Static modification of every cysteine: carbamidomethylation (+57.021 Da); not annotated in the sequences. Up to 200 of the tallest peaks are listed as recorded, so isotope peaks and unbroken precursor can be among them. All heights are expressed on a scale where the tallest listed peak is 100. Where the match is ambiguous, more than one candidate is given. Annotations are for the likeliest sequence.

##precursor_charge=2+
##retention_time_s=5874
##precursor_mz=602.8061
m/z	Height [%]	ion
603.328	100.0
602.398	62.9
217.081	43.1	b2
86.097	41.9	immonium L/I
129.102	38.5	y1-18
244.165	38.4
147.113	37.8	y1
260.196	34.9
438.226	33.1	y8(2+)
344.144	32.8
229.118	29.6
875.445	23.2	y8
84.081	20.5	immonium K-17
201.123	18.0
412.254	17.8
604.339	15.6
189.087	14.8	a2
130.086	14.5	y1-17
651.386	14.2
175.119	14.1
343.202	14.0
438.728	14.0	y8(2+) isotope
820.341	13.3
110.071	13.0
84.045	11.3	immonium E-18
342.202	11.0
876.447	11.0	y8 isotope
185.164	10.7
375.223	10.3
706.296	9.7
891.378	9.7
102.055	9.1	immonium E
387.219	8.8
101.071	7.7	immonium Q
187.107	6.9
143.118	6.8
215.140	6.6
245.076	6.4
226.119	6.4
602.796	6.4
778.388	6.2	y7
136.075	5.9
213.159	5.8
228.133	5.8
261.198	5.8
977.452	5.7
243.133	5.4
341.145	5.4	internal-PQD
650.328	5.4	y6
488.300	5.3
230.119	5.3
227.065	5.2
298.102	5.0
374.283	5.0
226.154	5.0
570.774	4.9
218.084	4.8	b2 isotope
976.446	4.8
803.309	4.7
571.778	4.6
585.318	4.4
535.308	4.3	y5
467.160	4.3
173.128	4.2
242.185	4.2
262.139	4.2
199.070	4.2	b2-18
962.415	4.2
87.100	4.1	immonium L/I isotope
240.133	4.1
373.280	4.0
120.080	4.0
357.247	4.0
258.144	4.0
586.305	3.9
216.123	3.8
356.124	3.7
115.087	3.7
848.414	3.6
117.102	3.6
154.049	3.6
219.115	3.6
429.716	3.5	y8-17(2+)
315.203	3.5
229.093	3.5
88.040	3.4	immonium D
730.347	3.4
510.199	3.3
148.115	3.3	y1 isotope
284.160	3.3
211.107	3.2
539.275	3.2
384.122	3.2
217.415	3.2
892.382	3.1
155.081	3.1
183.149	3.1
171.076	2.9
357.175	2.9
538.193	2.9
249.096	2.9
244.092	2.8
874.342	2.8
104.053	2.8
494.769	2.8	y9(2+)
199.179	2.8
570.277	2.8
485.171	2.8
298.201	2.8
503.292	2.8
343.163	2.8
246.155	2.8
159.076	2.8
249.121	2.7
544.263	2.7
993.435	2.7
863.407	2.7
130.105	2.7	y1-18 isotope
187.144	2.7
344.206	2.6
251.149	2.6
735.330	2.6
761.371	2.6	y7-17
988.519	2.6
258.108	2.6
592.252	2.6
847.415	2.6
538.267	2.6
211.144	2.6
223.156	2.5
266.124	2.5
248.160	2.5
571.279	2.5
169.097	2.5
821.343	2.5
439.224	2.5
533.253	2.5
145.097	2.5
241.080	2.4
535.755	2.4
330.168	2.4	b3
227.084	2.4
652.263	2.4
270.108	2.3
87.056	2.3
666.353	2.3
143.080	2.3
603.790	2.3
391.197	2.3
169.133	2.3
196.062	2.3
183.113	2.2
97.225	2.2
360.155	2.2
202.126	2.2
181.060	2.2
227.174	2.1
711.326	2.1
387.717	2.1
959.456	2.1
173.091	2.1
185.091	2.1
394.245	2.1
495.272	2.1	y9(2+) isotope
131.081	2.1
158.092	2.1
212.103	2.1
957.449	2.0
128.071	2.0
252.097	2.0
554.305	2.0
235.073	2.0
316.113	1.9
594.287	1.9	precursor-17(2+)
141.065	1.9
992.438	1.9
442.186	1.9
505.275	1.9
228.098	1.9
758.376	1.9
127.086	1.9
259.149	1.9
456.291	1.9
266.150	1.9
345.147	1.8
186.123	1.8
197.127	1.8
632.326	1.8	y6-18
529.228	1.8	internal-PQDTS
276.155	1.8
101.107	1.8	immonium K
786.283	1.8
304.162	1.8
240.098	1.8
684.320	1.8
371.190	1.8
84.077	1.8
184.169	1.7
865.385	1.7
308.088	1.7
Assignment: SELPQDTSTVK (very strong)
PTMs: none
Molecular formula: C50H85N13O21
Monoisotopic mass: 1203.5983 Da
Matched intensity: 29%
Backbone bonds with an ion: 6 of 10
Protein match: Serine/threonine protein phosphatase 2A regulatory subunit (ppp2r5cb, A4QP33)
Location: 550-560
Measured neutral mass: 1203.598 Da

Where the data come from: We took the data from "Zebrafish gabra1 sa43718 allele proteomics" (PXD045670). Material from Danio rerio was analysed. TCA precipitation, PreOmics iST tryptic digestion, C18 nanoLC (180 min gradient), Q Exactive Plus DDA top10 positive mode, label-free spectral counts. Proteolysis: trypsin.